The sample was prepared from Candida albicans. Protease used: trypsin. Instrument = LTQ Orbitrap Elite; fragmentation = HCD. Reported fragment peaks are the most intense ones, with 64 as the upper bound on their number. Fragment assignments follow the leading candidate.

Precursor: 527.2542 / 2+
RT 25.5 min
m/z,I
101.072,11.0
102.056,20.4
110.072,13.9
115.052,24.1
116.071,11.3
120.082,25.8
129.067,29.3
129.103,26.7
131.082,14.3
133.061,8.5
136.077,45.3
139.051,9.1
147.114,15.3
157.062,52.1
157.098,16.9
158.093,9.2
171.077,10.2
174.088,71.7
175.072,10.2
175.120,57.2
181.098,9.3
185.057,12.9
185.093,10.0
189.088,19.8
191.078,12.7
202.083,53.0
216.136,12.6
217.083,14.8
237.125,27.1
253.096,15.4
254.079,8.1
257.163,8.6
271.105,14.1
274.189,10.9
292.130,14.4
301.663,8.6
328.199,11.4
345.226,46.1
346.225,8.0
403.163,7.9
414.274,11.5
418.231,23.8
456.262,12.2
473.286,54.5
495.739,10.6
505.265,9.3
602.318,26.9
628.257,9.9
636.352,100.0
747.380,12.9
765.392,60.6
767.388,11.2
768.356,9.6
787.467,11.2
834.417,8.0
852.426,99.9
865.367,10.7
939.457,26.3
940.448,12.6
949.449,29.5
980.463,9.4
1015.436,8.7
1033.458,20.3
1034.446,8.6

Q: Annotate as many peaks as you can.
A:
m/z 175.120: y1
m/z 274.189: y2
m/z 345.226: y3
m/z 473.286: y4
m/z 636.352: y5
m/z 765.392: y6
m/z 852.426: y7
m/z 939.457: y8
m/z 202.083: b2
m/z 158.093: y1-NH3
m/z 257.163: y2-NH3
m/z 328.199: y3-NH3
m/z 456.262: y4-NH3
m/z 747.380: y6-H2O
m/z 834.417: y7-H2O
m/z 185.057: b2-NH3
m/z 271.105: b3-H2O
m/z 174.088: a2
m/z 157.062: int. SS-H2O
m/z 175.072: int. SS
m/z 189.088: int. SE-CO
m/z 217.083: int. SE
m/z 292.130: int. YQ
m/z 101.072: imm(Q)
m/z 102.056: imm(E)
m/z 136.077: imm(Y)

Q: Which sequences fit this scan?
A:
1) NSSEYQAVR [high]

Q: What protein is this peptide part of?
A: Multidrug resistance protein CDR2 (CDR2, P78595), residues 1136 to 1144 (shared; other genes: 1).

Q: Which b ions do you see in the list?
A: b2.